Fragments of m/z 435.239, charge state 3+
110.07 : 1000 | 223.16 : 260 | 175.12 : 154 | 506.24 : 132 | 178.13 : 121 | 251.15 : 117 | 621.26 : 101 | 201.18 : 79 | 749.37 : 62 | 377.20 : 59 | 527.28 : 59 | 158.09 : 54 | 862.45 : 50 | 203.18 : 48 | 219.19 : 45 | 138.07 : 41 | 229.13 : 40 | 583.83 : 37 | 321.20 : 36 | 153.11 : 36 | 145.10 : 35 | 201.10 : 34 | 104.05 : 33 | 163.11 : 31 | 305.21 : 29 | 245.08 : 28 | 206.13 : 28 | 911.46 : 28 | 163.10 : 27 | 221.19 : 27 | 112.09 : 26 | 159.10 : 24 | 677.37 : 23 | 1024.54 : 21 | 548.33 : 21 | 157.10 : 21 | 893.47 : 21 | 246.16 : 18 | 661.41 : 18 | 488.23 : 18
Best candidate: HLK[iTRAQ8plex]DEMAR (99%)
Mods: an iTRAQ 8-plex tag on K3
Calculated mass: 1302.7021 Da
Matched intensity: 72%
Bonds covered: 7 of 7
Measured neutral mass: 1302.695 Da
Order taken from the database: none
Peak annotations:
imm(H) 110.07
a2 223.16
y1 175.12
y4 506.24
b2 251.15
y5 621.26
y3 377.20
y6++ 527.28
y1-NH3 158.09
y2-NH3 229.13
y7++ 583.83
imm(M) 104.05
internal DE 245.08
imm(R-NH3) 112.09
internal K[iTRAQ8plex]DE 677.37
internal K[iTRAQ8plex]D 548.33
y2 246.16
y4-H2O 488.23

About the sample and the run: The biological source of the sample is Capra hircus. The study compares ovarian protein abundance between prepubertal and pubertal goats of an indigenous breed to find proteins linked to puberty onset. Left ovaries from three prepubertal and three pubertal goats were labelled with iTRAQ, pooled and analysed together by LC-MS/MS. The sample: strain: Anhui white goat; material: ovary; itraq mix: prepubertal and pubertal ovaries. Peptides were produced with trypsin as the protease. Which instrument? Q Exactive HF.